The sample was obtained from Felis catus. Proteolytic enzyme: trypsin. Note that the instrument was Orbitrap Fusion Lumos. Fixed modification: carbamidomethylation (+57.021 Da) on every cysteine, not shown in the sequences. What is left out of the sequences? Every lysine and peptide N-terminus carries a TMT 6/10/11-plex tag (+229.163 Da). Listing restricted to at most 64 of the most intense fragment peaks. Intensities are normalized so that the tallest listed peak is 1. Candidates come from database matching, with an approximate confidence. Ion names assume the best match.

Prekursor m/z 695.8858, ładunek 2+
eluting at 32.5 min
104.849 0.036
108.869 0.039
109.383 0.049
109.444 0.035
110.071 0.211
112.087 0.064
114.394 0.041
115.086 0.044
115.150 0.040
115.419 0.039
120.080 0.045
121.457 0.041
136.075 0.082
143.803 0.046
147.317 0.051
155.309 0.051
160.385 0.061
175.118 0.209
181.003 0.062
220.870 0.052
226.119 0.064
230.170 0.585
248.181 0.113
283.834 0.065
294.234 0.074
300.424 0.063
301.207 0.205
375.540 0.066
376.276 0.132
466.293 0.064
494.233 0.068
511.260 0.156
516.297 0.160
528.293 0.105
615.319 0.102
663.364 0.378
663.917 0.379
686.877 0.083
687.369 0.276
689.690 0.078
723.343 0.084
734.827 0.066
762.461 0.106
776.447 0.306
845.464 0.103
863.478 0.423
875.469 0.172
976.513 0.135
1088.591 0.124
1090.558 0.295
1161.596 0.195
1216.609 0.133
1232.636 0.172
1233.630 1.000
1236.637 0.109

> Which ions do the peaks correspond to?
112.087 is Imm-R-NH3 | 120.080 is Imm-F | 175.118 is y1 | 226.119 is int PQ | 230.170 is cleaved tag | 301.207 is b1 | 511.260 is y4-NH3 | 516.297 is b3 | 615.319 is y5 | 663.364 is b4 | 686.877 is p-H2O(2+) | 687.369 is p-NH3(2+) | 776.447 is b5 | 845.464 is b6-H2O | 863.478 is b6 | 875.469 is y7 | 976.513 is y8 | 1088.591 is b8 | 1090.558 is y9

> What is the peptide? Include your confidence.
{"ANTFISPQQR": "secure"}

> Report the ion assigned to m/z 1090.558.
Peak at m/z 1090.558, assigned y9: the last 9 residues (NTFISPQQR), charge 1+.

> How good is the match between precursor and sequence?
The theoretical m/z is 695.8857, which gives an error of +0.2 ppm.

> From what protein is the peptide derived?
Matrix Gla protein (MGP, A0ABI7ZVR7), residues 152 to 161.